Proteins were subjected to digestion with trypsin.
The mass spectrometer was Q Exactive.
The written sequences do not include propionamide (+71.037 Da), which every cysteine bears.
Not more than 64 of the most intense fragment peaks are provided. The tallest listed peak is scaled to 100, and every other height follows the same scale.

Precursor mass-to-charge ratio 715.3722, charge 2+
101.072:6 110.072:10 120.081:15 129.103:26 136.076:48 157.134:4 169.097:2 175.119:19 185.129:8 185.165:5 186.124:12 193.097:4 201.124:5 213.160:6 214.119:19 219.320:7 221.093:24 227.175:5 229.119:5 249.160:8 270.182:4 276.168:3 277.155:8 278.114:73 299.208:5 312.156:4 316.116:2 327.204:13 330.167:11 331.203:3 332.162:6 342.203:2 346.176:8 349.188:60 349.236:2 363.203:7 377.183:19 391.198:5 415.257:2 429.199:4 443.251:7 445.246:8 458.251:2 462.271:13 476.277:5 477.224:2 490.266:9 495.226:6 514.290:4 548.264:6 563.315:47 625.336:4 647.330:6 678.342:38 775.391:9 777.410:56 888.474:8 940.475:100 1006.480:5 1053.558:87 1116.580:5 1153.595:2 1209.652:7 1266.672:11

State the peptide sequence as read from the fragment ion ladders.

The 2+ precursor ion, m/z 715.3722, has neutral mass 1428.730 Da.

y series, read from the C-terminus, starting from water plus a proton (19.018):
y1 175.119: +156.101 = R
y2 276.168: +101.049 = T
y3 363.203: +87.035 = S
y5 563.315: +200.112 = maybe L/I + S, or T + V; order not shown
y6 678.342: +115.027 = D
y7 777.410: +99.068 = V
y8 940.475: +163.065 = Y
y9 1053.558: +113.083 = L/I
y 1209.652: +156.094 = maybe R, or G + V; order not shown
y 1266.672: +57.020 = G
The gap from the last y ion to the whole peptide (MH+) is 163.07, which corresponds to Y

In the b series, reading runs from the N-terminus and begins at a proton (1.007):
b2 221.093: +220.086 = maybe G + Y; order not shown
b3 278.114: +57.021 = G
b4 377.183: +99.069 = V
b5 490.266: +113.083 = L/I

Sequence with mass gaps: YGGVLYVD[gap 200.112]STR. I and L are not distinguished.

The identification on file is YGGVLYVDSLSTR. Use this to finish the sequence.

SL accounts for the 200.112 gap (calc. 200.116).
The peptide's calculated mass is 1428.725 Da.

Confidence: 99%
Peak assignments:
175.12 → y1+
276.17 → y2+
363.20 → y3+
563.32 → y5+
678.34 → y6+
777.41 → y7+
940.48 → y8+
1053.56 → y9+
1209.65 → y11+
1266.67 → y12+
221.09 → b2+
278.11 → b3+
377.18 → b4+
490.27 → b5+
346.18 → y3-NH3+
193.10 → a2+
349.19 → a4+
462.27 → a5+
185.17 → internal VL-CO
201.12 → internal SL
213.16 → internal VL
214.12 → internal GGV
249.16 → internal LY-CO
270.18 → internal GVL
277.16 → internal LY
327.20 → internal GGVL
136.08 → Imm-Y